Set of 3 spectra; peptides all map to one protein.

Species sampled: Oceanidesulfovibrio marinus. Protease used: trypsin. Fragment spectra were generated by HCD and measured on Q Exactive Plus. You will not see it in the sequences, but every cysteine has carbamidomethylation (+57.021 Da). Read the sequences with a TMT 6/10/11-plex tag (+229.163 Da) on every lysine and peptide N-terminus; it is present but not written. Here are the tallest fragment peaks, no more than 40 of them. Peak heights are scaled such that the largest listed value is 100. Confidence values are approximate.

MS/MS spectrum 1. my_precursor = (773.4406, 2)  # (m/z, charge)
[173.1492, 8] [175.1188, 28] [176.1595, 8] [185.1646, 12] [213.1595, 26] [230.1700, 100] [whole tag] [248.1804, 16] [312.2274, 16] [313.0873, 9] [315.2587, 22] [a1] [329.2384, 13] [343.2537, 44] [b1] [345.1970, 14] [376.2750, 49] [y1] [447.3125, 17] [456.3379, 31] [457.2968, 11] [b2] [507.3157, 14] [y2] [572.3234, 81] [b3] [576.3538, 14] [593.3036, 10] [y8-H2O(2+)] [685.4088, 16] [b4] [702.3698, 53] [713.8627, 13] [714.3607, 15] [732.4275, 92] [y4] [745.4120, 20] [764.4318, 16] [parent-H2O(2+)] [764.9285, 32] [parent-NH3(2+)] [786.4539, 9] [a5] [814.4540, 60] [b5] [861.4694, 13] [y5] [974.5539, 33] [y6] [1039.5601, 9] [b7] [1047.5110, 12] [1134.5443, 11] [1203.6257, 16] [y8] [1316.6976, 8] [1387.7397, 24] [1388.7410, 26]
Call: INDLEPQMK
How sure: 99%

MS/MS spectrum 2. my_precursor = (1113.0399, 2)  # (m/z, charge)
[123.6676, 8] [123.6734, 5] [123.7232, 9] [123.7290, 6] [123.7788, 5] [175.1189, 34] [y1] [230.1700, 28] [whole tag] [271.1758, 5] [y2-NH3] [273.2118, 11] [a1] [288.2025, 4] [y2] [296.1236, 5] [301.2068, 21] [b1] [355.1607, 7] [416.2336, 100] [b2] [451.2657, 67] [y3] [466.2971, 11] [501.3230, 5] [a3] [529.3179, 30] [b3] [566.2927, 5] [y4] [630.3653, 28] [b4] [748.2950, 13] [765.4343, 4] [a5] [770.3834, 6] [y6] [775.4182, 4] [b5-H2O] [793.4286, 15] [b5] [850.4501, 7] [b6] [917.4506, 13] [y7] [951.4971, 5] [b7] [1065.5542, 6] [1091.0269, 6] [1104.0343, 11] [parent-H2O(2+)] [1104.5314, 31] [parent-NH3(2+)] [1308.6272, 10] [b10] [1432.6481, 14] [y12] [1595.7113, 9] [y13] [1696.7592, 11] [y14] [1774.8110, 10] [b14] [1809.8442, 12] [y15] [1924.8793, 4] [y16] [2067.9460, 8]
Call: ADITYGTNNEFGFDYLR
How sure: 99%

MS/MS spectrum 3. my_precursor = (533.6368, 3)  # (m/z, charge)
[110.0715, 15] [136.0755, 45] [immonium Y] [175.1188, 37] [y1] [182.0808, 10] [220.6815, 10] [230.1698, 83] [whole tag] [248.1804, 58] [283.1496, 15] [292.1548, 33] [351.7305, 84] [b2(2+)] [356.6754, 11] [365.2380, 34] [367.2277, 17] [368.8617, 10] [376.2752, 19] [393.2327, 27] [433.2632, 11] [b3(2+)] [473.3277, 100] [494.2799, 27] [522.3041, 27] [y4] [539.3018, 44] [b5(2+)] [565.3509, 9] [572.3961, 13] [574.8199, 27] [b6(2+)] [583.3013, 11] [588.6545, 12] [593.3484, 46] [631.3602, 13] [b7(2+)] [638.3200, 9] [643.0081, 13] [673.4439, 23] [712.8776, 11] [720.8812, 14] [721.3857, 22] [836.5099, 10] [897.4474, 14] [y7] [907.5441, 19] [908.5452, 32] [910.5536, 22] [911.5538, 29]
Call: KDYPDAIYR
How sure: 99%

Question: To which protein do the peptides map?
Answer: Protein translocase subunit SecA (secA, A0A6P1ZP92).

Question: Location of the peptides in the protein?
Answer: INDLEPQMK (28-36), ADITYGTNNEFGFDYLR (172-188), KDYPDAIYR (403-411).

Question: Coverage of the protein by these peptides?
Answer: Coverage 4% (35/839 residues).